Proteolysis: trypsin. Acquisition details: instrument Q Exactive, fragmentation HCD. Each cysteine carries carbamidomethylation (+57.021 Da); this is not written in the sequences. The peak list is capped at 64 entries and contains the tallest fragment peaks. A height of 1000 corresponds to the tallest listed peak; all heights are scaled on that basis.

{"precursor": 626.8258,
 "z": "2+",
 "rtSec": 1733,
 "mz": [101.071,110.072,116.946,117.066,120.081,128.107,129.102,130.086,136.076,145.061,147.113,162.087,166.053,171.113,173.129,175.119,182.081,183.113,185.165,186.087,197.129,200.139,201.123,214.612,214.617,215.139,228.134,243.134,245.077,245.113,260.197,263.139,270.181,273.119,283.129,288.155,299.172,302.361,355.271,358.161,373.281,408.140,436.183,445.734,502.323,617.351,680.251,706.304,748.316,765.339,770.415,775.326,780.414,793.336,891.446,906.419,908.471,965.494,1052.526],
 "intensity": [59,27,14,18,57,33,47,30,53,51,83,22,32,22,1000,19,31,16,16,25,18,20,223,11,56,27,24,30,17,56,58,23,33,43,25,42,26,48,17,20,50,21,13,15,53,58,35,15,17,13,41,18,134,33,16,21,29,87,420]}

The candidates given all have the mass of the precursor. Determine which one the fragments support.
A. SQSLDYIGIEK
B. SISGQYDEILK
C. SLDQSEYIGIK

Option B. Matched b and y ions by option: 1 for A, 11 for B and 4 for C.

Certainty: 99%
Explained peaks:
147.113  y1
260.197  y2
373.281  y3
502.323  y4
617.351  y5
780.414  y6
908.471  y7
965.494  y8
1052.526  y9
201.123  b2
288.155  b3
129.102  y1-H2O
130.086  y1-NH3
355.271  y3-H2O
891.446  y7-NH3
445.734  y7-H2O++
183.113  b2-H2O
173.129  a2
117.066  internal-SG-CO
145.061  internal-SG
186.087  internal-GQ
215.139  internal-EI-CO
243.134  internal-EI
245.077  internal-DE
273.119  internal-SGQ
358.161  internal-DEI
408.140  internal-YDE
436.183  internal-SGQY
101.071  imm Q
136.076  imm Y